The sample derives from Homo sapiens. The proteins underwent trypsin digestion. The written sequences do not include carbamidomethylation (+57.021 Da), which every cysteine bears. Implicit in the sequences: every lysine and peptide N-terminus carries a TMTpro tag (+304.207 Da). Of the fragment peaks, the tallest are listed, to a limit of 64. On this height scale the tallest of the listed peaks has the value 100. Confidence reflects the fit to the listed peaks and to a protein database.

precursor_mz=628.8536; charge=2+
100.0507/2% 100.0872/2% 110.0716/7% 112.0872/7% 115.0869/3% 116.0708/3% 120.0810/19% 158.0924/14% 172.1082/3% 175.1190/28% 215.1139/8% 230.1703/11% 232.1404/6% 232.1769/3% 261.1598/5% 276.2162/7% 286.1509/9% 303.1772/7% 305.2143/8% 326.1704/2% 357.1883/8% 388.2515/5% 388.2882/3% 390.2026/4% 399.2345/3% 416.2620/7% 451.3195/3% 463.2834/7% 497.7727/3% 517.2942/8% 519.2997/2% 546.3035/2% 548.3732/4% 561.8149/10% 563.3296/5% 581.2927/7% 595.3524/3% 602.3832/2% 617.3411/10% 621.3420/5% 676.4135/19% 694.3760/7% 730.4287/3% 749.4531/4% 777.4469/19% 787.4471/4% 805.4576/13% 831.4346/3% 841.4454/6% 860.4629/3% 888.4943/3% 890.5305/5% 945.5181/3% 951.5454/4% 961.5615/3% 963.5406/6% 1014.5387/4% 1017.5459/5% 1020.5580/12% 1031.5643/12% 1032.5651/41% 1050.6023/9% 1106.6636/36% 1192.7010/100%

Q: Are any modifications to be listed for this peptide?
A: Yes, specifically oxidation on M1.

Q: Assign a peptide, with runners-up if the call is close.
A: M[+15.9949]ELFLAGR (high, 99%)

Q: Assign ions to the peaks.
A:
mz,ion
112.0872,R-NH3 immonium
120.0810,F immonium
158.0924,y1-NH3
175.1190,y1
215.1139,y2-NH3
232.1404,y2
286.1509,y3-NH3
303.1772,y3
305.2143,tag ion
390.2026,int(ELF)
399.2345,y4-NH3
416.2620,y4
517.2942,b2-CH4SO
546.3035,y5-NH3
563.3296,y5
581.2927,b2
676.4135,y6
694.3760,b3
777.4469,b4-CH4SO
787.4471,y7-H2O
805.4576,y7
841.4454,b4
890.5305,b5-CH4SO
961.5615,b6-CH4SO